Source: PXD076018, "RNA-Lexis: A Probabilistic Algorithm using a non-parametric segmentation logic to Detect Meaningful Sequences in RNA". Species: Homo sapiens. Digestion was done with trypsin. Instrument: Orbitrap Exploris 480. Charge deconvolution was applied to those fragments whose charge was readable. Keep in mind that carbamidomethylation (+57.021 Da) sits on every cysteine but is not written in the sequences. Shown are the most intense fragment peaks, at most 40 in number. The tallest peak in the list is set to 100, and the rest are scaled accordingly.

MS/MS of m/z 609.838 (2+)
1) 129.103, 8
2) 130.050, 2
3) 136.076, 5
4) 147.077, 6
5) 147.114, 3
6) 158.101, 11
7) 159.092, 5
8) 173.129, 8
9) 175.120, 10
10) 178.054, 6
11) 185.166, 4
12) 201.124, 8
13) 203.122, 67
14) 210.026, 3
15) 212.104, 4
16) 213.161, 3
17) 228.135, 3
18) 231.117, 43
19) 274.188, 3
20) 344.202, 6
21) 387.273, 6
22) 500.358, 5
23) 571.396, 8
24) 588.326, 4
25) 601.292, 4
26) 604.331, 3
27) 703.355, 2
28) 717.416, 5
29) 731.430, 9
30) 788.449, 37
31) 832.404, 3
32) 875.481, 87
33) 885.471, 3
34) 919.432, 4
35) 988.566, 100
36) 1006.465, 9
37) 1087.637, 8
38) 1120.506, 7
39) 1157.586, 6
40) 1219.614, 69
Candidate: MVLSGCAIIVR
Assignment confidence: very high, 99%
Alternative assignments: nothing close
Elemental formula: C52H95N15O14S2
Calculated mass: 1217.6624 Da
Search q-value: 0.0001
From protein: Staphylococcal nuclease domain-containing protein 1 (SND1, Q7KZF4)
Position in protein: 26-36
Matched peaks:
173.129  int LS-CO
175.120  y1+
185.166  int VL-CO
201.124  int LS
203.122  a2+
213.161  int VL
231.117  b2+
274.188  y2+
344.202  b3+
387.273  y3+
500.358  y4+
571.396  y5+
731.430  y6+
788.449  y7+
832.404  b8+
875.481  y8+
988.566  y9+
1087.637  y10+